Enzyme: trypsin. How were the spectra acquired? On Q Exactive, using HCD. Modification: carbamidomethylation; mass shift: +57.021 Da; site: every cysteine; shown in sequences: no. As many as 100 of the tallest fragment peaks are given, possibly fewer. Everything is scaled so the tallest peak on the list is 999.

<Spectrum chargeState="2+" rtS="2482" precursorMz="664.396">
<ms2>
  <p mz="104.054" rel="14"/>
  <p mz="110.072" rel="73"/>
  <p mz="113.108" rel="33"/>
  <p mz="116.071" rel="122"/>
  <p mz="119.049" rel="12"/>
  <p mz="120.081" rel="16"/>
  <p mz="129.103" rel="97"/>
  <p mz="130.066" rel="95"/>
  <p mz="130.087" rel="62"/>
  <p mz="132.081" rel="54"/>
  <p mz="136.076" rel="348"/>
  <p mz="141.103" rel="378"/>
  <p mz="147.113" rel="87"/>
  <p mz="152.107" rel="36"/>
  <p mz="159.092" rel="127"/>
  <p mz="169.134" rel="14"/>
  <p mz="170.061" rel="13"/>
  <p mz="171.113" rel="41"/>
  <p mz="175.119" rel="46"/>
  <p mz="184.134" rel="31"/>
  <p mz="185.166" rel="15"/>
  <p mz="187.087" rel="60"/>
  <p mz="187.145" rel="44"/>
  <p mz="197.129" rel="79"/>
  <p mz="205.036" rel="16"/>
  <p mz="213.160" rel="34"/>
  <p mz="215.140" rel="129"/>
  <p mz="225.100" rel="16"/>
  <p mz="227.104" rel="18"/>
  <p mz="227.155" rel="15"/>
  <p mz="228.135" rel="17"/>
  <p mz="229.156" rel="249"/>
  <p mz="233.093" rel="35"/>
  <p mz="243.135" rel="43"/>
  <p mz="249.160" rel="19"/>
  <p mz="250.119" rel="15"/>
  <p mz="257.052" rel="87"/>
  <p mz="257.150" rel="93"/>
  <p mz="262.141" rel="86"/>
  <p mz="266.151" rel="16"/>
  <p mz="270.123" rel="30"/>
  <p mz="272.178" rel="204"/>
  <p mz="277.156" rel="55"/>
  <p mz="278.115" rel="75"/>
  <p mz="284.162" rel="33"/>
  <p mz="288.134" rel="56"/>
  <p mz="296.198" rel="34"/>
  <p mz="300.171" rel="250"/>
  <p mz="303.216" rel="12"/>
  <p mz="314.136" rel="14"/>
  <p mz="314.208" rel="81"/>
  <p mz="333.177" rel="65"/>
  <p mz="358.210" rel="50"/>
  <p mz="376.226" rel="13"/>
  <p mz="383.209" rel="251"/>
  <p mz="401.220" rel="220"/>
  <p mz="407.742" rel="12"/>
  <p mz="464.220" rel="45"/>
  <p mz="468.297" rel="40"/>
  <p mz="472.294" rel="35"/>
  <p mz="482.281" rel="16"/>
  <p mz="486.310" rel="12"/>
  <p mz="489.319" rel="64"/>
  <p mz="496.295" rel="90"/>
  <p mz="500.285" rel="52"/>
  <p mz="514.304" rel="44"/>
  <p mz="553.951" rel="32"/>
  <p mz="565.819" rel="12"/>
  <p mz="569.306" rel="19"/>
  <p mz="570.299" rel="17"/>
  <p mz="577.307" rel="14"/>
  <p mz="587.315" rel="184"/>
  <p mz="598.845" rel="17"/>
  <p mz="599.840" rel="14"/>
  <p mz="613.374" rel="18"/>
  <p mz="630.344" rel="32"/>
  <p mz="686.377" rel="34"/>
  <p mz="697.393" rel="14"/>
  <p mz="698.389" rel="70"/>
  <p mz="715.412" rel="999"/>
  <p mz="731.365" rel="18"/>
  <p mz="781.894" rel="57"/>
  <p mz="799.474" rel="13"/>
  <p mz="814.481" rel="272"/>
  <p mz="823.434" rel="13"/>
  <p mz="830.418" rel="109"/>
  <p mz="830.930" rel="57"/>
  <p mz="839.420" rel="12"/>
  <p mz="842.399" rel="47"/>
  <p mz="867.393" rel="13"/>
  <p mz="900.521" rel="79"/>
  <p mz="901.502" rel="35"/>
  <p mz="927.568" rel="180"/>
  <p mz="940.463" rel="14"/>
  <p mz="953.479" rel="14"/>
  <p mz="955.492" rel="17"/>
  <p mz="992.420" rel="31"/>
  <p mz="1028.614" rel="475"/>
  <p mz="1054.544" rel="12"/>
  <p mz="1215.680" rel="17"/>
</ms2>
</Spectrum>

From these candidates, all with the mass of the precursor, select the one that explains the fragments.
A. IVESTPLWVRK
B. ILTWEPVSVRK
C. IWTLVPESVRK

C

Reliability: very high
Ions assigned: y1-H2O+ (129.10), y1-NH3+ (130.09), y1+ (147.11), immonium W (159.09), int VP-CO (169.13), int LV-CO (185.17), int TL-CO (187.15), int VP (197.13), int LV (213.16), int TL (215.14), int PE (227.10), int WT-H2O (270.12), a2+ (272.18), int WT (288.13), int TLV-H2O (296.20), b2+ (300.17), y2+ (303.22), int PES (314.14), int TLV (314.21), y6++ (358.21), b3-H2O+ (383.21), b3+ (401.22), y7++ (407.74), y4-NH3+ (472.29), a4+ (486.31), y4+ (489.32), b4-H2O+ (496.30), int WTLV (500.29), b4+ (514.30), int PESVR (569.31), y10-H2O++ (598.85), b5+ (613.37), y6-NH3+ (698.39), y6+ (715.41), y7+ (814.48), y8+ (927.57), y9+ (1028.61)